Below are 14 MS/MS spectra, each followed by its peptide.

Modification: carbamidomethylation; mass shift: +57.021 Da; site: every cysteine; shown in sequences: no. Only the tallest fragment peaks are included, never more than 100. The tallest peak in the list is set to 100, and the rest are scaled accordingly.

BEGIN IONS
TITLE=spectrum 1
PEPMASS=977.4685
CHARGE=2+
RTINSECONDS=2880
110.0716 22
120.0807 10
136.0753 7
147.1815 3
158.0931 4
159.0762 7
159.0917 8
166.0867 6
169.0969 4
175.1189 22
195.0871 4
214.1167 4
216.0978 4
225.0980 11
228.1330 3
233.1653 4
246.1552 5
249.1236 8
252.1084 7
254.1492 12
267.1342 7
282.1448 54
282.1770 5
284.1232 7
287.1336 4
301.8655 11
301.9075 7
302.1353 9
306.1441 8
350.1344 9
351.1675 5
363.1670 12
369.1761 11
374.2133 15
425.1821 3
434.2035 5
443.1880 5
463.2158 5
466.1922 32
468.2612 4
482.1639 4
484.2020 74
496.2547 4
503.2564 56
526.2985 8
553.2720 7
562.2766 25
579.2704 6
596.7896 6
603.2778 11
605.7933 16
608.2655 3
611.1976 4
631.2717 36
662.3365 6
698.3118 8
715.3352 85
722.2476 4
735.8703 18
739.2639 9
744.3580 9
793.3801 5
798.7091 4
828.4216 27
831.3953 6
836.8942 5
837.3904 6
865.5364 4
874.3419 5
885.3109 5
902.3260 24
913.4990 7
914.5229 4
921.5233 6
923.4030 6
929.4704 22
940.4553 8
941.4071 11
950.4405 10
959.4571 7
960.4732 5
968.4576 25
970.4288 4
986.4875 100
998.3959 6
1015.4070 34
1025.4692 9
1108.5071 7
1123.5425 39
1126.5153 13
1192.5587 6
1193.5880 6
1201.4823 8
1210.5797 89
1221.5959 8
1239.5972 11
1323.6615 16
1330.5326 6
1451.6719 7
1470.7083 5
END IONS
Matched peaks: y1 +R (175.1189), y2 +A (246.1552), y3 +Q (374.2133), y4 +E (503.2564), y6 +PD (715.3352), y7 +L (828.4216), y8 +T (929.4704), y9 +G (986.4875), y10 +H (1123.5425), y10++ (562.2766), y11 +S (1210.5797), y11++ (605.7933), y12 +I (1323.6615), y12++ (662.3365), y13++ +F (735.8703), y14++ +D (793.3801), y15++ +S (836.8942), b3 +[-17.0265]-QAV (282.1448), b4 +S (369.1761), b5 +D (484.2020), b6 +F (631.2717), b7 +I (744.3580), b8 +S (831.3953), b10 +HG (1025.4692), b11 +T (1126.5153), b12 +L (1239.5972), b14 +PD (1451.6719), y1-NH3 (158.0931), y6-NH3 (698.3118), y10-H2O++ (553.2720), y11-H2O (1192.5587), y11-H2O++ (596.7896), b4-H2O (351.1675), b5-H2O (466.1922), b9-H2O (950.4405), b11-H2O (1108.5071), b12-H2O (1221.5959), a3 (254.1492), a6 (603.2778), int GT (159.0762), int HG (195.0871), int SH (225.0980), int VSD-H2O (284.1232), int VSD (302.1353), int SDF (350.1344), int SDFI (463.2158), imm(H) (110.0716), imm(F) (120.0807), y15++ 13C (837.3904)
Best hit: [-17.0265]-QAVSDFISHGTLPDEQAR, confident, 99%
Mods: cyclisation to pyroglutamate on the N-terminus; Molecular formula: C84H128N24O30; Calculated mass: 1952.9228 Da; Precursor mass error: -0.2 ppm

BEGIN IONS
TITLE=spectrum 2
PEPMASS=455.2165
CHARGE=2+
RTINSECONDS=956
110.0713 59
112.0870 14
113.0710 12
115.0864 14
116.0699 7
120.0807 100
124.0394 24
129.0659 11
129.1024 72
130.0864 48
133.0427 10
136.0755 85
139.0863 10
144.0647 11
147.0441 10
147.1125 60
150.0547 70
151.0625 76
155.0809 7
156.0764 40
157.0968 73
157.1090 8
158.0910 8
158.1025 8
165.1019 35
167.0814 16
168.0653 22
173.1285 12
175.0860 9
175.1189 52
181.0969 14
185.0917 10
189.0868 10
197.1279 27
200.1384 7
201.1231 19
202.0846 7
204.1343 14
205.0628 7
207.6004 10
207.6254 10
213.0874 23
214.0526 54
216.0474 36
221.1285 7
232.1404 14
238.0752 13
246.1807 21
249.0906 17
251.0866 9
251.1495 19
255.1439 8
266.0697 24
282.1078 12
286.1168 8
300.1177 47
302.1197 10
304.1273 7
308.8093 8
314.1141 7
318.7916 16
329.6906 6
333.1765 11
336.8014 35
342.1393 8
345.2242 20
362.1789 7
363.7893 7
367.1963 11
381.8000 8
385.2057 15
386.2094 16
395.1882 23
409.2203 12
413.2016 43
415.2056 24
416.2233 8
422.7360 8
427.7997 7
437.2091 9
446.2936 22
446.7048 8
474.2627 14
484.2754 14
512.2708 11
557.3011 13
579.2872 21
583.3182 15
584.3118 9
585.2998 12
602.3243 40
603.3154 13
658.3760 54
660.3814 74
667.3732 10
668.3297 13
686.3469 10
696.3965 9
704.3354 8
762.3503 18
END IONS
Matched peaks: y1 +R (175.1189), y2 +G (232.1404), y3 +I (345.2242), y4 +E (474.2627), y5 +Q (602.3243), y6 +C (762.3503), y1-H2O (157.1090), y1-NH3 (158.0910), y5-H2O (584.3118), y5-NH3 (585.2998), parent-NH3++ (446.7048), imm(R-NH3) (112.0870), imm(F) (120.0807), imm(C(cam)) (133.0427)
Best hit: FCQEIGR, fairly confident, 90%
Mods: only the fixed ones; Molecular formula: C38H60N12O12S; Calculated mass: 908.4174 Da; Precursor mass error: +1.1 ppm

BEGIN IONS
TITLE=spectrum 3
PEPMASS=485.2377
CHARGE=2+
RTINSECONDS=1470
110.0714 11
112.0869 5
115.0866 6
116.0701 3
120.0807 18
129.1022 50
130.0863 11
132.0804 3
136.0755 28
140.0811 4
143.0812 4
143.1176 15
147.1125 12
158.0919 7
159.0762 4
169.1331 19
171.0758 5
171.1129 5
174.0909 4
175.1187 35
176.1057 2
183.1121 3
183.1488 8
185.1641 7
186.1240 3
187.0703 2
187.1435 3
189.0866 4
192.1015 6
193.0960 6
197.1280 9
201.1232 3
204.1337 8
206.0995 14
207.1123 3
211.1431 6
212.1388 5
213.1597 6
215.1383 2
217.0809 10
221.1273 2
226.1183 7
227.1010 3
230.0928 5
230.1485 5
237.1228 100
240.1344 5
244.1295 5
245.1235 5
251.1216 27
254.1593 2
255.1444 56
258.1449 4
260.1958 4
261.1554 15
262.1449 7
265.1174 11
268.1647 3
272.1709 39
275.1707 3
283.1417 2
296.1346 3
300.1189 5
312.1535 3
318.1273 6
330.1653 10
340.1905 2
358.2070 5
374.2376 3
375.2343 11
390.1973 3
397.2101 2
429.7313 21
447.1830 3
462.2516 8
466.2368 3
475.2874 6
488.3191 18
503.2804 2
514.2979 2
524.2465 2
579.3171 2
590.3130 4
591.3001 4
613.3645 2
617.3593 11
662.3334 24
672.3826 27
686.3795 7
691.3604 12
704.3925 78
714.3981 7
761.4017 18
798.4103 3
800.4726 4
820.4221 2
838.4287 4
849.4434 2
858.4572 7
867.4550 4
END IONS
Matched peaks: y1 +K (147.1125), y2 +N (261.1554), y3 +I (374.2376), y4 +T (475.2874), y5 +D (590.3130), y6 +T (691.3604), y7 +F (838.4287), y1-H2O (129.1022), y1-NH3 (130.0863), y2-NH3 (244.1295), y7-H2O (820.4221), a2 (251.1216), imm(F) (120.0807)
Best hit: MFTDTINK, fairly confident, 90%
Mods: none; Molecular formula: C42H68N10O14S; Calculated mass: 968.4637 Da; Precursor mass error: -3.0 ppm

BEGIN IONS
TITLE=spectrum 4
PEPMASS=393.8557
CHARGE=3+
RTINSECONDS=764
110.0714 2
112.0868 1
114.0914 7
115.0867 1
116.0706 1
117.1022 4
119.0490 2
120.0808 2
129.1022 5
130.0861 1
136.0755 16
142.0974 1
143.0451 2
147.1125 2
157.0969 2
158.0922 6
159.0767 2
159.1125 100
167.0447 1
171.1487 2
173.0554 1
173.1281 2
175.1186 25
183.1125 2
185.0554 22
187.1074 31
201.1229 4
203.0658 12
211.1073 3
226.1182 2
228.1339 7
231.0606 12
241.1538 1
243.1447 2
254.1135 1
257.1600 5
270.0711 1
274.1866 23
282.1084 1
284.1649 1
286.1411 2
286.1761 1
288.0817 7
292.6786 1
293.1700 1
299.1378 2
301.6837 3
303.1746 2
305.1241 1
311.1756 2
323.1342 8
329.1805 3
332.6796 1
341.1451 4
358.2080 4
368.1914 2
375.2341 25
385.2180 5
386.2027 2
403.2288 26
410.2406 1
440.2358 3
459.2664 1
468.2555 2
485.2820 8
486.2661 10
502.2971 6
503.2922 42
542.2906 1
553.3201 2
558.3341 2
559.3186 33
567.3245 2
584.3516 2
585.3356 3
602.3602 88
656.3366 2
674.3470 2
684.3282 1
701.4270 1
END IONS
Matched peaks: y1 +R (175.1186), y2 +Q (303.1746), y3 +H (440.2358), y4 +L (553.3201), y1-NH3 (158.0922), y5-NH3++ (332.6796), a2 (299.1378), imm(H) (110.0714), imm(R-NH3) (112.0868), imm(Y) (136.0755)
Best hit: YYGDQLHQR, fairly confident, 90%
Mods: none; Molecular formula: C52H74N16O16; Calculated mass: 1178.5469 Da; Precursor mass error: -1.4 ppm

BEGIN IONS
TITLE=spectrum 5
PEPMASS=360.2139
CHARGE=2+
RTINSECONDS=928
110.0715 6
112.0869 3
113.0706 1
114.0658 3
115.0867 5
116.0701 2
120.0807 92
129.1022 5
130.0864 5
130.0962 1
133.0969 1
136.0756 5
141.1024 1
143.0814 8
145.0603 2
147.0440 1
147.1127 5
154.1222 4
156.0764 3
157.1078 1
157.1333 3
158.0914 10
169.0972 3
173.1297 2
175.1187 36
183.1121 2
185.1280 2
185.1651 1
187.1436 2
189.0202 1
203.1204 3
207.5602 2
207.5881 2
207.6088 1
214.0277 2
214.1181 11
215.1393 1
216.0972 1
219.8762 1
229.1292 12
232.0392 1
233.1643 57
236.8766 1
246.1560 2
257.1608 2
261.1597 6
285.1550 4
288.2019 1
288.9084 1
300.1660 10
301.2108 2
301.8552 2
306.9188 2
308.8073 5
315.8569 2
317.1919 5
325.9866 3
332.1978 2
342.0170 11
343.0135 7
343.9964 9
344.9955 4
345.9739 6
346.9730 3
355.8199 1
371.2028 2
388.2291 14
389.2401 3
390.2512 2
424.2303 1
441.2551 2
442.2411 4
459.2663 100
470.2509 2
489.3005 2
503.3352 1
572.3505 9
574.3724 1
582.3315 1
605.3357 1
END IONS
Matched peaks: y1 +R (175.1187), y2 +A (246.1560), y3 +A (317.1919), y4 +A (388.2291), y5 +A (459.2663), y6 +I (572.3505), b2 +FI (261.1597), b3 +A (332.1978), y1-H2O (157.1078), y1-NH3 (158.0914), y2-NH3 (229.1292), y3-NH3 (300.1660), y4-NH3 (371.2028), y5-NH3 (442.2411), a2 (233.1643), int AA-CO (115.0867), int AA (143.0814), int IA-CO (157.1333), int IA (185.1280), int AAA (214.1181), int AAAA (285.1550), imm(R-NH3) (112.0869), imm(F) (120.0807)
Best hit: FIAAAAR, confident, 98%
Mods: none; Molecular formula: C33H54N10O8; Calculated mass: 718.4126 Da; Precursor mass error: +0.9 ppm

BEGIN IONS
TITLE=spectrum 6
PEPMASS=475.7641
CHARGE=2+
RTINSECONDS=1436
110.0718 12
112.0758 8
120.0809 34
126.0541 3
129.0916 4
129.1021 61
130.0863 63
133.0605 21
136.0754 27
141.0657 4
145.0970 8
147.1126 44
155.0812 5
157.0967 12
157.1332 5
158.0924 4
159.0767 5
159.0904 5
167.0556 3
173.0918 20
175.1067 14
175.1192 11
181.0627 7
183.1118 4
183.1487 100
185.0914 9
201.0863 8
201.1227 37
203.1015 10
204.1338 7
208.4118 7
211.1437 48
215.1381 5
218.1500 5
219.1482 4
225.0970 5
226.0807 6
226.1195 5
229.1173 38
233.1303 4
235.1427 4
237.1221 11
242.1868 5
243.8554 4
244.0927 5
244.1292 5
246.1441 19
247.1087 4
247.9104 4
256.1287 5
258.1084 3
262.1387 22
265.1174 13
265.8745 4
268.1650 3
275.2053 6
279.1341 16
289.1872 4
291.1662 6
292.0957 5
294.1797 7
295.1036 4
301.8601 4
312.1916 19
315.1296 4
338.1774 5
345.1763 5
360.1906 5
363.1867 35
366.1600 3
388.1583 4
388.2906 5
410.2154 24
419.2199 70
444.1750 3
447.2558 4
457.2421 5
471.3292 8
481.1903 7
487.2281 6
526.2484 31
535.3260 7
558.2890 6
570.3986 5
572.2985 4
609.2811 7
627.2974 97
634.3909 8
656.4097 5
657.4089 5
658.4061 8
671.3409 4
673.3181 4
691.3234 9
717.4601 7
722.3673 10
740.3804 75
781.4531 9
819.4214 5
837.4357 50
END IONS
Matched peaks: y1 +K (147.1126), y2 +D (262.1387), y3 +T (363.1867), y4 +Y (526.2484), y5 +T (627.2974), y6 +L (740.3804), y7 +P (837.4357), y7++ (419.2199), b2 +IP (211.1437), y1-H2O (129.1021), y1-NH3 (130.0863), y2-H2O (244.1292), y3-H2O (345.1763), y5-H2O (609.2811), y6-H2O (722.3673), y7-H2O (819.4214), y7-H2O++ (410.2154), a2 (183.1487), int LT (215.1381), int TY-CO (237.1221), int TY-H2O (247.1087), int TY (265.1174), int PLT-H2O (294.1797), int PLT (312.1916), int TYTD (481.1903), int PLTYTD (691.3234), imm(Y) (136.0754)
Best hit: IPLTYTDK, confident, 99%
Mods: none; Molecular formula: C44H71N9O14; Calculated mass: 949.5120 Da; Precursor mass error: +1.7 ppm

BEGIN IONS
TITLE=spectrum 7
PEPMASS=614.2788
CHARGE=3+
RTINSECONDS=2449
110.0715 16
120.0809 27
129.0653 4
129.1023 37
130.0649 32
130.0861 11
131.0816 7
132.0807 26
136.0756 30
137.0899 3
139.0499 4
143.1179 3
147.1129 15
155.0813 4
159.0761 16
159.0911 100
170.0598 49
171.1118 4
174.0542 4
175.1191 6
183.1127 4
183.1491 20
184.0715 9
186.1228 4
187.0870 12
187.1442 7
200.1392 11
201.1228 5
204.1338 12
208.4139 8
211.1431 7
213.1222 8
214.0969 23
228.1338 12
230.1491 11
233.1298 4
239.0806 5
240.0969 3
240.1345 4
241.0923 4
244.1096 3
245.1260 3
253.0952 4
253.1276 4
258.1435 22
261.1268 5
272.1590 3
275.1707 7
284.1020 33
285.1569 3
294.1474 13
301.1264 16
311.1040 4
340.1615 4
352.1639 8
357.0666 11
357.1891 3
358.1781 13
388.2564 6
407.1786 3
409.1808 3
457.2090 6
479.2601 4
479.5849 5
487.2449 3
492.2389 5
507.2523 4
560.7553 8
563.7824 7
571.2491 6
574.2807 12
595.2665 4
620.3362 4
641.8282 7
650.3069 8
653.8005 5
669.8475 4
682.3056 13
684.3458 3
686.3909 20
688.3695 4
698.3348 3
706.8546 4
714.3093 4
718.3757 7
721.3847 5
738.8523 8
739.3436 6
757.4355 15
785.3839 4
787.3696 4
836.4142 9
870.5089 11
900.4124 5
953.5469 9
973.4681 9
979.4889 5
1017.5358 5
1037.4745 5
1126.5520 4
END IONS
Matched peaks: y1 +K (147.1129), y2 +M[+15.9949] (294.1474), y3 +Y (457.2090), y4 +N (571.2491), y5 +L (684.3458), y6 +T (785.3839), y7 +D (900.4124), y8 +H (1037.4745), y11++ +GWM[+15.9949] (714.3093), b2 +WN (301.1264), y1-H2O (129.1023), y1-NH3 (130.0861), y2-CH4SO (230.1491), y4-CH4SO (507.2523), y5-CH4SO (620.3362), y6-CH4SO (721.3847), y7-CH4SO (836.4142), y8-CH4SO (973.4681), y11-CH4SO++ (682.3056), b2-NH3 (284.1020), int NLG (285.1569), int LGW (357.1891), imm(H) (110.0715), imm(Y) (136.0756), imm(W) (159.0911)
Best hit: WNLGWM[+15.9949]HDTLNYM[+15.9949]K, confident, 99%
Mods: oxidation on M6 and oxidation on M13; Molecular formula: C83H117N21O23S2; Calculated mass: 1839.8073 Da; Precursor mass error: +4.0 ppm

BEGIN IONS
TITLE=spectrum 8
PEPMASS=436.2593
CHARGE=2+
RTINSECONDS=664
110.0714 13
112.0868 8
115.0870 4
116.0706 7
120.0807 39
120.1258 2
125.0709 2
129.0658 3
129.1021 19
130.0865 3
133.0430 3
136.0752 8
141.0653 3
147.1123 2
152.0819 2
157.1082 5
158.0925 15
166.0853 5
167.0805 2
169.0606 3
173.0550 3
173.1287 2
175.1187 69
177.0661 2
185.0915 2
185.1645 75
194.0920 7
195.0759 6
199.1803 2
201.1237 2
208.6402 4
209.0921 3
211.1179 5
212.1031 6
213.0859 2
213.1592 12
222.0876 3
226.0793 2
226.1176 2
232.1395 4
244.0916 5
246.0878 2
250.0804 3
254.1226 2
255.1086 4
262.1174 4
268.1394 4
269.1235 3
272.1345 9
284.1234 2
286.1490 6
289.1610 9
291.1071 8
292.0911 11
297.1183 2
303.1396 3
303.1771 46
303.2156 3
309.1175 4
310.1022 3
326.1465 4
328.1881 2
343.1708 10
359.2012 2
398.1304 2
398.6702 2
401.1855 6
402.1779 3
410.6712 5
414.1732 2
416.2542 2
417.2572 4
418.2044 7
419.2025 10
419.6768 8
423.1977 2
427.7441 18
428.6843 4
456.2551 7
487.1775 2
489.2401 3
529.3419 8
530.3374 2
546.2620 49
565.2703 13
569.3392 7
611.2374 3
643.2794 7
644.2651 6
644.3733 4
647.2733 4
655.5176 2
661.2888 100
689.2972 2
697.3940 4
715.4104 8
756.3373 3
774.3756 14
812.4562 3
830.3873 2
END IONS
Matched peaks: y1 +R (175.1187), y2 +Q (303.1771), y3 +I (416.2542), y4 +I (529.3419), y5 +D (644.3733), y6 +A (715.4104), b3 +RAD (343.1708), b4 +I (456.2551), b5 +I (569.3392), b6 +Q (697.3940), y1-H2O (157.1082), y1-NH3 (158.0925), y2-NH3 (286.1490), b2-NH3 (211.1179), b3-NH3 (326.1465), parent-NH3++ (427.7441), imm(R-NH3) (112.0868)
Best hit: RADIIQR, confident, 98%
Mods: none; Molecular formula: C36H66N14O11; Calculated mass: 870.5035 Da; Precursor mass error: +0.6 ppm

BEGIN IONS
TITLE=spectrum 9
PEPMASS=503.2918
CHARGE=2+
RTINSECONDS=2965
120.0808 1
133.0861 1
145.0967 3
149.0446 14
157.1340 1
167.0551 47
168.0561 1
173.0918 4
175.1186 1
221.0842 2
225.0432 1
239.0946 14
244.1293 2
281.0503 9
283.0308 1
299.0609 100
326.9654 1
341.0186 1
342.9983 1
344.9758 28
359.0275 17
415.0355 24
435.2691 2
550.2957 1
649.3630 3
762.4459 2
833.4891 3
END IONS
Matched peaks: y1 +R (175.1186), y3 +IF (435.2691), y4 +D (550.2957), y5 +V (649.3630), y6 +I (762.4459), y7 +A (833.4891), b2 +TA (173.0918), b3 +A (244.1293), a2 (145.0967), imm(F) (120.0808)
Best hit: TAAIVDIFR, fairly confident, 90%
Mods: none; Molecular formula: C46H76N12O13; Calculated mass: 1004.5655 Da; Precursor mass error: +3.5 ppm

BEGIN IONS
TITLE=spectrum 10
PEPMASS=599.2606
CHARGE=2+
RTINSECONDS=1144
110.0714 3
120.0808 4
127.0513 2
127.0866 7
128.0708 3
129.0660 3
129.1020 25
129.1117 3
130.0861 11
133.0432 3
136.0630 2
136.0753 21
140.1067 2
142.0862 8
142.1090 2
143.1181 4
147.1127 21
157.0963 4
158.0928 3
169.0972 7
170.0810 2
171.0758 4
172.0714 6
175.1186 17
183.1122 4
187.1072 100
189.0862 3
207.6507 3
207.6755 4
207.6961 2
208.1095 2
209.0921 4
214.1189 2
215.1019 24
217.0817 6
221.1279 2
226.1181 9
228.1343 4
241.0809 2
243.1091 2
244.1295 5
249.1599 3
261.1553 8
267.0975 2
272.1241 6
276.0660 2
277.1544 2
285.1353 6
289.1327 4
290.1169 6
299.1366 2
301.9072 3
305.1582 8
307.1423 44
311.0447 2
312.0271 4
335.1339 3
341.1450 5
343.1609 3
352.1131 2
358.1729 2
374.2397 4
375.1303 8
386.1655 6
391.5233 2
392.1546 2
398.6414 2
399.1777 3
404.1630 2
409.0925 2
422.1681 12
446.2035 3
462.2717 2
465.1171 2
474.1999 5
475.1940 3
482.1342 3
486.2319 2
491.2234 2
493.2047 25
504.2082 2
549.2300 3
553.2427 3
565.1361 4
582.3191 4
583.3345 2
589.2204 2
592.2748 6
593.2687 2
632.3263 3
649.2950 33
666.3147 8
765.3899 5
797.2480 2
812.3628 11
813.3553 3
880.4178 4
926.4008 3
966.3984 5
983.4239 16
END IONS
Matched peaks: y1 +K (147.1127), y2 +C (307.1423), y3 +D (422.1681), y4 +A (493.2047), y5 +V (592.2748), y6 +G (649.2950), y7 +Y (812.3628), y8 +N (926.4008), y9 +G (983.4239), b2 +DV (215.1019), b3 +G (272.1241), b4 +N (386.1655), b5 +Y (549.2300), y1-H2O (129.1020), y1-NH3 (130.0861), y2-H2O (289.1327), y2-NH3 (290.1169), y3-H2O (404.1630), y4-H2O (475.1940), y9-NH3 (966.3984), b6-NH3 (589.2204), a2 (187.1072), a3 (244.1295), a4 (358.1729), int VG (157.0963), int GN (172.0714), int GVA (228.1343), int DC (276.0660), int GNY (335.1339), int GVAD (343.1609), int GNYG (392.1546), imm(C(cam)) (133.0432), imm(Y) (136.0753)
Best hit: DVGNYGVADCK, fairly confident, 90%
Mods: only the fixed ones; Molecular formula: C49H76N14O19S; Calculated mass: 1196.5132 Da; Precursor mass error: -5.5 ppm

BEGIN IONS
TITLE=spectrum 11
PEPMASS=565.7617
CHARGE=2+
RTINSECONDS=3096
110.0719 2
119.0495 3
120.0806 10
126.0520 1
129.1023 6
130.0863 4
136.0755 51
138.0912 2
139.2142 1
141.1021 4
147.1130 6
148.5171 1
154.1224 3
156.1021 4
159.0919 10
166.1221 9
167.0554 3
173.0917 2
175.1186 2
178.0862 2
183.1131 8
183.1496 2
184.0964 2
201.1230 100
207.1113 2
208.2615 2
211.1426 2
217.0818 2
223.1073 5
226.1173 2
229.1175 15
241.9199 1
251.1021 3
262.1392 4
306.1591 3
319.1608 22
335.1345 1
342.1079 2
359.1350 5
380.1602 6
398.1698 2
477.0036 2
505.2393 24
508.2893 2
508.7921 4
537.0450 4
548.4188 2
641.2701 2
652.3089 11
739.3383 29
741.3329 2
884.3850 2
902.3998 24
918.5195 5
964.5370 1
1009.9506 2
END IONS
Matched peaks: y1 +K (147.1130), y2 +D (262.1392), y3 +G (319.1608), y4 +W (505.2393), y5 +F (652.3089), y6 +S (739.3383), y7 +Y (902.3998), b2 +DL (229.1175), y1-H2O (129.1023), y1-NH3 (130.0863), y7-H2O (884.3850), a2 (201.1230), int YS-CO (223.1073), int YS (251.1021), int WGD (359.1350), int YSF-H2O (380.1602), int YSF (398.1698), imm(F) (120.0806), imm(Y) (136.0755), imm(W) (159.0919)
Best hit: DLYSFWGDK, confident, 99%
Mods: none; Molecular formula: C54H71N11O16; Calculated mass: 1129.5080 Da; Precursor mass error: +0.7 ppm

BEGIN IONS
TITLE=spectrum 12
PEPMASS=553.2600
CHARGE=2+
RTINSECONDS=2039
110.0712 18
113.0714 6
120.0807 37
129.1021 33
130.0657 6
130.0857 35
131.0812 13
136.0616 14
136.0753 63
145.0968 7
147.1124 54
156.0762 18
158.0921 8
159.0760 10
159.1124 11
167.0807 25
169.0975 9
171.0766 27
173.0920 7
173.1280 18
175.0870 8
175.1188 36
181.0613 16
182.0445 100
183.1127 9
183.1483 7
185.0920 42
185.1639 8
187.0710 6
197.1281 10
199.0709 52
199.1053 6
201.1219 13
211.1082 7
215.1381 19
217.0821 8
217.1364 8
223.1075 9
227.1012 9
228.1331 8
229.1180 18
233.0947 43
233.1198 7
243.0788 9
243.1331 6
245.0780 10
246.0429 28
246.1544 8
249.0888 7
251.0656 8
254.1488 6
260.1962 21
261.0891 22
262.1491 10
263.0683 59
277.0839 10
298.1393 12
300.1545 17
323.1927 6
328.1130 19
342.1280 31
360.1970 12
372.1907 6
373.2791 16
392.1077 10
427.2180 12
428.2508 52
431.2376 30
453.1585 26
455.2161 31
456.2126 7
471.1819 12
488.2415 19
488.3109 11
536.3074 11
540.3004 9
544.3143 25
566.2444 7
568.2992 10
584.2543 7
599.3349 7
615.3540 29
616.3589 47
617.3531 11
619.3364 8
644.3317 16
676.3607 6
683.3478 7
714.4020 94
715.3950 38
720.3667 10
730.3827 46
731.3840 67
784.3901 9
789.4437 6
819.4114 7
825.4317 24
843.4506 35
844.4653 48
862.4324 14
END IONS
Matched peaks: y1 +K (147.1124), y2 +L (260.1962), y3 +L (373.2791), y4 +D (488.3109), y5 +E (617.3531), y6 +P (714.4020), y7 +E (843.4506), b2 +DM[+15.9949] (263.0683), b3 +E (392.1077), y1-H2O (129.1021), y1-NH3 (130.0857), y5-H2O (599.3349), y7-H2O (825.4317), b2-CH4SO (199.0709), b3-CH4SO (328.1130)
Best hit: DM[+15.9949]EPEDLLK, confident, 99%
Mods: oxidation on M2; Molecular formula: C46H76N10O19S; Calculated mass: 1104.5009 Da; Precursor mass error: +4.1 ppm

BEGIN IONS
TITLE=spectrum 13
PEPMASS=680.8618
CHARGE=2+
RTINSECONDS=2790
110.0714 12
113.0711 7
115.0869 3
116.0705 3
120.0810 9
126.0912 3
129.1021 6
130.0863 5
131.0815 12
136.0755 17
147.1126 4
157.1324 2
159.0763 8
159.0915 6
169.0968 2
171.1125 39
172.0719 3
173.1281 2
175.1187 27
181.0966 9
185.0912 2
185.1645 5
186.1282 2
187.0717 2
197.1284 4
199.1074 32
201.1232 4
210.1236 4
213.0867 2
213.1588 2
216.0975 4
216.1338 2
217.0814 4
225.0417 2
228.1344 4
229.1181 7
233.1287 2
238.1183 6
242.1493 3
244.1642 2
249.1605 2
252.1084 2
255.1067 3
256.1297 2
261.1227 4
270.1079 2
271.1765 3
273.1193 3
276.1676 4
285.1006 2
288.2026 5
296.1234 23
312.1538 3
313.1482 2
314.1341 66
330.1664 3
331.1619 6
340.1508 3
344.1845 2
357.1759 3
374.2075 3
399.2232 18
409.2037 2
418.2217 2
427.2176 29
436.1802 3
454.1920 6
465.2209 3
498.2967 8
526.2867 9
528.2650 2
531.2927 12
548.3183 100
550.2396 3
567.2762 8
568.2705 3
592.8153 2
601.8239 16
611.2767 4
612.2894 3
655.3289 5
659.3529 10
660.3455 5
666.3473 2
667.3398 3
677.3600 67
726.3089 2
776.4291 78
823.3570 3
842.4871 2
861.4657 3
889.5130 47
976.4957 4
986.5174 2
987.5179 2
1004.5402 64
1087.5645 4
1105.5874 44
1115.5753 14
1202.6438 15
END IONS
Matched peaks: y1 +R (175.1187), y2 +L (288.2026), y4 +PY (548.3183), y5 +E (677.3600), y6 +V (776.4291), y7 +L (889.5130), y8 +D (1004.5402), y9 +T (1105.5874), y10 +P (1202.6438), y10++ (601.8239), b2 +GT (159.0763), b3 +P (256.1297), b4 +T (357.1759), y2-NH3 (271.1765), y4-NH3 (531.2927), y5-H2O (659.3529), y8-NH3 (987.5179), y10-H2O++ (592.8153), b3-H2O (238.1183), b5-H2O (454.1920), b6-H2O (567.2762), b7-H2O (666.3473), a2 (131.0815), a3 (228.1344), int TP-CO (171.1125), int TP-H2O (181.0966), int LV-CO (185.1645), int TP (199.1074), int DL-CO (201.1232), int LV (213.1588), int TD (217.0814), int DL (229.1181), int PY-CO (233.1287), int PY (261.1227), int PTD-H2O (296.1234), int TDL-H2O (312.1538), int PTD (314.1341), int TDL (330.1664), int PYL (374.2075), int PTDL (427.2176), int PTDLV (526.2867), int PTDLVE (655.3289), imm(Y) (136.0755)
Best hit: GTPTDLVEPYLR, confident, 99%
Mods: none; Molecular formula: C61H97N15O20; Calculated mass: 1359.7034 Da; Precursor mass error: +4.1 ppm

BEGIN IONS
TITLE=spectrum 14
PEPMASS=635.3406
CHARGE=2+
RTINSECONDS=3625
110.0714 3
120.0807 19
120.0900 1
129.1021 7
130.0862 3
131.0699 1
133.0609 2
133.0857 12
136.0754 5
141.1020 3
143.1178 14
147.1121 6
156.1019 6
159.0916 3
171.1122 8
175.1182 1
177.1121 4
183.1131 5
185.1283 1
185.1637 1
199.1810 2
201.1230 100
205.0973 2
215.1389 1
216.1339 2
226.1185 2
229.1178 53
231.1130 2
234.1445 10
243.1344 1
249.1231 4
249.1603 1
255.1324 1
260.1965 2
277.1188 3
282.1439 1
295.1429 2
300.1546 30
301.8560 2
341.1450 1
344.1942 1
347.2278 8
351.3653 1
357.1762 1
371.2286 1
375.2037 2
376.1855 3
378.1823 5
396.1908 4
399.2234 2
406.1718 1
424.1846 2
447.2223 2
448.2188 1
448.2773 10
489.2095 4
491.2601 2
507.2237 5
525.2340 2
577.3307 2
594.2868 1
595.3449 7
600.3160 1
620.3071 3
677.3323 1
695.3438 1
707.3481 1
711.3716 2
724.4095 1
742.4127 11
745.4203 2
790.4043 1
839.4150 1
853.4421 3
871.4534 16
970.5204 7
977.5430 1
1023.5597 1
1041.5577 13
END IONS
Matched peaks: y1 +K (147.1121), y2 +S (234.1445), y3 +L (347.2278), y4 +T (448.2773), y5 +F (595.3449), y6 +F (742.4127), y7 +E (871.4534), y8 +V (970.5204), y9 +A (1041.5577), b2 +DI (229.1178), b3 +A (300.1546), b4 +V (399.2234), y1-H2O (129.1021), y1-NH3 (130.0862), y2-H2O (216.1339), y5-H2O (577.3307), y7-H2O (853.4421), b3-H2O (282.1439), a2 (201.1230), a4 (371.2286), int AV-CO (143.1178), int AV (171.1122), int IA (185.1283), int TL (215.1389), int FT-H2O (231.1130), int FT (249.1231), int EF (277.1188), int FF (295.1429), int VEF (376.1855), int FFT-H2O (378.1823), int FFT (396.1908), int EFF-H2O (406.1718), int EFF (424.1846), int AVEF (447.2223), int EFFT (525.2340), imm(F) (120.0807)
Best hit: DIAVEFFTLSK, confident, 99%
Mods: none; Molecular formula: C60H92N12O18; Calculated mass: 1268.6653 Da; Precursor mass error: +1.1 ppm

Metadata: Proteins were cut into peptides with trypsin. Spectra from Q Exactive, fragmentation method HCD.